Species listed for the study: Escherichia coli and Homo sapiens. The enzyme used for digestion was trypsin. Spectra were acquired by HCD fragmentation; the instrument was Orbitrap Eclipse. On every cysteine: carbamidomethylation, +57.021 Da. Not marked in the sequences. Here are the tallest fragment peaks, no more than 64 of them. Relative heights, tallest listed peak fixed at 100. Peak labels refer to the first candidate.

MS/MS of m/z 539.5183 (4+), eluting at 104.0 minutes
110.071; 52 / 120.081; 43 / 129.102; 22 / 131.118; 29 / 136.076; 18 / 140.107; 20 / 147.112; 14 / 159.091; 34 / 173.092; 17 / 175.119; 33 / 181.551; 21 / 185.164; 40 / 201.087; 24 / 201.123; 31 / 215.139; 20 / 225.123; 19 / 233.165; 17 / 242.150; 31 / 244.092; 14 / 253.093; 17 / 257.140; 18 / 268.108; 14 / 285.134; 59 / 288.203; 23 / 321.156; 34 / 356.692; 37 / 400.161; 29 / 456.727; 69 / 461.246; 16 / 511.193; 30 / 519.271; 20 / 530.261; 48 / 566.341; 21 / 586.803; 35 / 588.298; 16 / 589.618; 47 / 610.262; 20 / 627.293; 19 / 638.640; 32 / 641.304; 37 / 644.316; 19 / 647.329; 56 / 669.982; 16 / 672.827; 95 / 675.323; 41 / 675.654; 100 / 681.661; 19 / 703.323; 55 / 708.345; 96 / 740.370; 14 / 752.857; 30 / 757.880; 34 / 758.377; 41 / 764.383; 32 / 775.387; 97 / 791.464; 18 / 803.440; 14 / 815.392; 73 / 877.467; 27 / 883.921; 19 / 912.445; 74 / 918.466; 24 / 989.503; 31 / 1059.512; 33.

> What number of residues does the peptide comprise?
It has 17 residues.

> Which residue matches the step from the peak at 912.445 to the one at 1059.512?
With a residue mass of 147.068, phenylalanine (F) matches the gap of 147.067.

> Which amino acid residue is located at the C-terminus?
Arginine, i.e. R.

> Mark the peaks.
175.12 -> y1, 519.27 -> y3, 647.33 -> y4, 775.39 -> y5, 912.45 -> y6, 456.73 -> y6++, 1059.51 -> y7, 530.26 -> y7++, 586.80 -> y8++, 644.32 -> y9++, 672.83 -> y10++, 708.35 -> y11++, 757.88 -> y12++, 815.39 -> y13++, 883.92 -> y14++, 589.62 -> y14+++, 638.64 -> y15+++, 242.15 -> b2, 641.30 -> b5, 321.16 -> b5++, 740.37 -> b6, 225.12 -> b2-NH3, 244.09 -> internal AGD, 253.09 -> internal HD, 257.14 -> internal FH-CO, 285.13 -> internal FH, 400.16 -> internal FHD, 110.07 -> imm H, 120.08 -> imm F, 758.38 -> y12++ 13C

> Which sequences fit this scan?
LQFHDVAGDIFHQQCK[Propionyl]R - fairly high

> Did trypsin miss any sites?
No, none.

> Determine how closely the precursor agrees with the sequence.
A theoretical m/z of 539.5180 puts the error at +0.6 ppm.

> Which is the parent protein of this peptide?
Glucose-6-phosphate 1-dehydrogenase (G6PD, P11413, Homo sapiens), residues 371 to 387.